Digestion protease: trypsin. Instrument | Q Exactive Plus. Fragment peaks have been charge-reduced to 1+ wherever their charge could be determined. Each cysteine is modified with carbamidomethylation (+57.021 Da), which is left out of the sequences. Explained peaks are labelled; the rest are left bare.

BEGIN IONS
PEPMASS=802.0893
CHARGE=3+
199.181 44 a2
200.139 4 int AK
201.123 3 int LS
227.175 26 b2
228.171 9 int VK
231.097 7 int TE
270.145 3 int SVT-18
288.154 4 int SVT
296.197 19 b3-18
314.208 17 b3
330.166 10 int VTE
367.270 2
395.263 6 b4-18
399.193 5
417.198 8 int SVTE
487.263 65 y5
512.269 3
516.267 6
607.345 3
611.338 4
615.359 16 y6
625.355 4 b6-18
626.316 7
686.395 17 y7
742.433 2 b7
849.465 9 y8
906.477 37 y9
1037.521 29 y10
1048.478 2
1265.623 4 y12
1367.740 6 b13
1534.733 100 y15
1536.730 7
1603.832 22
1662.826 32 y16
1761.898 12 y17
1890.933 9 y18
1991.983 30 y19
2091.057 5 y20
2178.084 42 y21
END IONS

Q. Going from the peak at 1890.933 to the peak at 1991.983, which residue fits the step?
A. Difference 101.050, in line with threonine (T) (residue mass 101.048).

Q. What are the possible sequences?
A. LLSVTEVKPGDEVMGYAKPASGR
How sure: 0.99